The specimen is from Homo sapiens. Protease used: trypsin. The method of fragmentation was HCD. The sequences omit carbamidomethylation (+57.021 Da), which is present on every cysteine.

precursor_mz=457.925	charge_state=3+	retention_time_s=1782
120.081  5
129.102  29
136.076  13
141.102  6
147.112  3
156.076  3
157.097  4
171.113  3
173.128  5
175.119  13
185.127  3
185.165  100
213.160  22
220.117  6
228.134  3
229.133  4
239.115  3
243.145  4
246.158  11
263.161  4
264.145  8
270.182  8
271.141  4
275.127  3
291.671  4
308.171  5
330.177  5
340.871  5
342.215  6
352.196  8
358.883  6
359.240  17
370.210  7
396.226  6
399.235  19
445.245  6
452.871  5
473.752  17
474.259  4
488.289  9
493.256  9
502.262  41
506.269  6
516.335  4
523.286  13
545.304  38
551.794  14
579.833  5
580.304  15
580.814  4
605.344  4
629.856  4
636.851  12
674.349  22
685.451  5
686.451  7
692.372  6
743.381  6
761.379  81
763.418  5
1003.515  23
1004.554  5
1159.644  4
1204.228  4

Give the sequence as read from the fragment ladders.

Precursor m/z 457.925, charge 3+, neutral mass 1370.753 Da.

With water plus a proton (19.018) as the starting point, the y ladder from the C-terminus reads:
y1 175.119: +156.101 = R
y2 246.158: +71.039 = A
y3 359.240: +113.082 = L/I
y4 488.289: +129.049 = E
y5 545.304: +57.015 = G
y6 674.349: +129.045 = E
y7 761.379: +87.030 = S
y? 1003.515: +242.136 = perhaps E + L/I, or K + N (order unknown)
MH+ exceeds the last y ion by 368.25, corresponding to residues left unassigned

Reading the b ions from the N-terminus, with a proton (1.007) as the start:
b2 213.160: +212.153 = perhaps L/I + V (order unknown)
b3 270.182: +57.022 = G

Given the precursor mass, the b ion at 270.182 and the y ion at 1003.515 break bonds that are 99.07 apart: V

That gives [212.153 Da]GV[242.136 Da]SEGELAR; these steps do not settle the rest. L stands for leucine or isoleucine, which have the same mass.

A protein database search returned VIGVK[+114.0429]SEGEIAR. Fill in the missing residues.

212.153: VI, 212.152 by calculation
242.136: K[+114.0429], 242.138 by calculation
Whole peptide: calculated 1370.752 Da, measured 1370.753.

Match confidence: secure
Ions assigned: y1 at 175.12 | y2 at 246.16 | y3 at 359.24 | y4 at 488.29 | y5 at 545.30 | y6 at 674.35 | y7 at 761.38 | y8 at 1003.52 | y8²⁺ at 502.26 | y9²⁺ at 551.79 | y10²⁺ at 580.30 | y11²⁺ at 636.85 | b2 at 213.16 | b3 at 270.18 | y2-NH3 at 229.13 | y3-NH3 at 342.22 | y8-H2O²⁺ at 493.26 | a2 at 185.17 | int(GV-CO) at 129.10 | int(GV) at 157.10 | int(IG) at 171.11 | int(IA) at 185.13 | int(K[+114.0429]S) at 330.18 | int(GVK[+114.0429]) at 399.24 | y10²⁺ M+1 at 580.81